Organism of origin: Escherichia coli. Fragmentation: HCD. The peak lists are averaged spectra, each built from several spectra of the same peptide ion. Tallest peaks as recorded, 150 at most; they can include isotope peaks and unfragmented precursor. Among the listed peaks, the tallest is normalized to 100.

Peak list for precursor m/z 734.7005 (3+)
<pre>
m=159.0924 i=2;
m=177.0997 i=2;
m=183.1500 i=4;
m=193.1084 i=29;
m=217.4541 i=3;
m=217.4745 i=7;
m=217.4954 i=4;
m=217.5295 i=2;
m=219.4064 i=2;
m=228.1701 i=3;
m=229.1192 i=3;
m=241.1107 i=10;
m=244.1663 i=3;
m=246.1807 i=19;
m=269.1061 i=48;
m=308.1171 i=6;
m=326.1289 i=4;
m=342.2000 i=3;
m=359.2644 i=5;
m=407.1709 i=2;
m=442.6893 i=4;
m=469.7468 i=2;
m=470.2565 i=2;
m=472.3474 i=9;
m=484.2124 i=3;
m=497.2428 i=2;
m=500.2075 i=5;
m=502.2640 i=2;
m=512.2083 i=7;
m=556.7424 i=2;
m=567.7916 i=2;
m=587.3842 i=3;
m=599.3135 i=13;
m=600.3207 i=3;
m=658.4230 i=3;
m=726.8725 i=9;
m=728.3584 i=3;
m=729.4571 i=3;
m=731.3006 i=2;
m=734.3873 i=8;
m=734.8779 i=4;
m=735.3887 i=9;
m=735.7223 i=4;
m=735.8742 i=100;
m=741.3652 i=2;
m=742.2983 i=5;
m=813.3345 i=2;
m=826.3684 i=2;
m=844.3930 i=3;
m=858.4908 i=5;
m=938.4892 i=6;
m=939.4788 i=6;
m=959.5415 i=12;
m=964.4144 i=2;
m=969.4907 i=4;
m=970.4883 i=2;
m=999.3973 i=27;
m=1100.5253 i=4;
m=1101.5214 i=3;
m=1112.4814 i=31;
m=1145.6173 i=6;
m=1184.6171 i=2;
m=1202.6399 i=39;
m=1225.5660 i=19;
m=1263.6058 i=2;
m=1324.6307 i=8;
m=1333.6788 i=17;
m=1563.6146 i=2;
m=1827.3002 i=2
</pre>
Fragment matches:
- 246.18: y2
- 359.26: y3
- 472.35: y4
- 858.49: y8
- 959.54: y9
- 1145.62: y10
- 1202.64: y11
- 1333.68: y12
- 228.17: y2-H2O
- 726.87: y13-H2O 2+
- 326.13: internal HMG
- 342.20: internal DLI
- 512.21: internal HMGW
- 159.09: imm(W)
Putative IDs: {"AEMMLRHMGWTEAADLIVK": "99%"}
Modifications: none | Elemental formula: C96H156N26O27S3 | Calculated mass: 2201.0795 Da | Protein: Isocitrate dehydrogenase [NADP] (icd, P08200) | Stretches of unproven order: A1-H7, E12-D15, V18-K19